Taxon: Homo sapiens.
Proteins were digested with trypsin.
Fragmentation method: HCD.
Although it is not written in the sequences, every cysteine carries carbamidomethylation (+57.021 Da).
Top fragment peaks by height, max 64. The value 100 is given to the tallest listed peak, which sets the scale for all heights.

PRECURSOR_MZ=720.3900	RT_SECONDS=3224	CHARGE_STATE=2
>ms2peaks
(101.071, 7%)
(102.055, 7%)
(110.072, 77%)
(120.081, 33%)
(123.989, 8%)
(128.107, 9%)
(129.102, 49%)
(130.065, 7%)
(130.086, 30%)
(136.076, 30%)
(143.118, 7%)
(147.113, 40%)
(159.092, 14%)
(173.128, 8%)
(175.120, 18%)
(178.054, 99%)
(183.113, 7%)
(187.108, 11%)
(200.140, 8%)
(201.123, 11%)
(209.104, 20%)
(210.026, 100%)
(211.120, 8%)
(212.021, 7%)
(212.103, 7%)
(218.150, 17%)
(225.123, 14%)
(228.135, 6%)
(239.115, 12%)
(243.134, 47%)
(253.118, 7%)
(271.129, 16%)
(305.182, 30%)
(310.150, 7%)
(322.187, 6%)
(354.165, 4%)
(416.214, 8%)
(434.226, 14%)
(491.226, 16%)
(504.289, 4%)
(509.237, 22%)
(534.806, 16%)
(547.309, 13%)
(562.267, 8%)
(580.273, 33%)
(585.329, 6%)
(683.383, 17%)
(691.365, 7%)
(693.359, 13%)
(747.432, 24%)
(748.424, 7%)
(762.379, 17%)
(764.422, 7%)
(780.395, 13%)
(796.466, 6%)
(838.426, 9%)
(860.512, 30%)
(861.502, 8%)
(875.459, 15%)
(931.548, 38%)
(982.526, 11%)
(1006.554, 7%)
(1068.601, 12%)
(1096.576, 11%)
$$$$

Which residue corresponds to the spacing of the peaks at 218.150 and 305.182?
Gap of 87.032 observed, consistent with residue mass 87.032 for serine (S).

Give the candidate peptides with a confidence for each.
[Acetyl]-DLTHAISILESAK - 0.99

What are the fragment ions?
102.055: imm. E, 110.072: imm. H, 129.102: y1-H2O+, 130.086: y1-NH3+, 147.113: y1+, 200.140: y2-H2O+, 201.123: y2-NH3+, 209.104: HA internal, 211.120: TH-CO internal, 218.150: y2+, 239.115: TH internal, 243.134: a2+, 253.118: b2-H2O+, 271.129: b2+, 305.182: y3+, 310.150: THA internal, 322.187: y6-NH3++, 354.165: b3-H2O+, 416.214: y4-H2O+, 434.226: y4+, 491.226: b4-H2O+, 509.237: b4+, 534.806: y10++, 547.309: y5+, 562.267: b5-H2O+, 580.273: b5+, 585.329: y11++, 693.359: b6+, 747.432: y7+, 762.379: b7-H2O+, 780.395: b7+, 860.512: y8+, 875.459: b8-H2O+, 931.548: y9+, 1006.554: b9+, 1068.601: y10+

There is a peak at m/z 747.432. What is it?
m/z 747.432 is y7+: the last 7 residues (SILESAK), charge 1+.

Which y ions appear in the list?
y1, y2, y3, y4, y5, y7, y8, y9, y10 and y11.

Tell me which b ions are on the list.
b2, b4, b5, b6, b7 and b9.

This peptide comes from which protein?
Leucine-rich repeat-containing protein 37A (LRRC37A, A6NMS7), residues 1274 to 1286; the same sequence is also encoded elsewhere (other genes: 2).